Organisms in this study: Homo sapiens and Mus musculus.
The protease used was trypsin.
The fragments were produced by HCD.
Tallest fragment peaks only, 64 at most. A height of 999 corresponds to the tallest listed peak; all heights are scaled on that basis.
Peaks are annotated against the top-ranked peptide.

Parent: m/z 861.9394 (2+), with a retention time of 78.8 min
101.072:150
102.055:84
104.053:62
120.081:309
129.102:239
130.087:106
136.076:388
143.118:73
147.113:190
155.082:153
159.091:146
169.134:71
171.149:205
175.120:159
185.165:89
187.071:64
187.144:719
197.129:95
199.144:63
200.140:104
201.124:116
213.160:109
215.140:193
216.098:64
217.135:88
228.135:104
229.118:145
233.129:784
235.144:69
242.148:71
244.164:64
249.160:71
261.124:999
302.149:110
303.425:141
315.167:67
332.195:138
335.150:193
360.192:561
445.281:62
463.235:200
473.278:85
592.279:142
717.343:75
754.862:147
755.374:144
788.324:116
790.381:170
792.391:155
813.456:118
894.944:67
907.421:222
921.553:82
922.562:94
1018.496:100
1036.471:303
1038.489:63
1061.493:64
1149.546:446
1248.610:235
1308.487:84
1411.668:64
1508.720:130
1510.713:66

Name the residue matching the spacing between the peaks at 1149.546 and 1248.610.
Gap: 99.064 | Match: valine (V) | Residue mass: 99.068

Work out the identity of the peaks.
187.14 [a2], 360.19 [int. PYV], 1149.55 [y10], 136.08 [immonium Y], 1036.47 [y9], 129.10 [y1-H2O], 1248.61 [y11], 907.42 [y8], 463.24 [y4], 215.14 [b2], 147.11 [y1], 792.39 [y7], 754.86 [y13++], 592.28 [y5], 332.20 [y3], 1508.72 [y13], 201.12 [y2-NH3], 130.09 [y1-NH3], 200.14 [y2-H2O], 1018.50 [b9], 197.13 [b2-H2O], 473.28 [int. IPYV], 102.06 [immonium E], 717.34 [int. PYVLED], 315.17 [y3-NH3], 1411.67 [y12], 104.05 [immonium M]

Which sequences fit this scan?
* TIPYVLEDSLEMNAK [high, 99%]

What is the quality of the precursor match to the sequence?
Error in ppm: +5.6 (calculated m/z 861.9346).

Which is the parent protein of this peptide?
Meprin A subunit beta (MEP1B, Q16820, Homo sapiens), residues 74 to 88 (other genes whose proteins hold it: 1).

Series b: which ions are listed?
b2 and b9.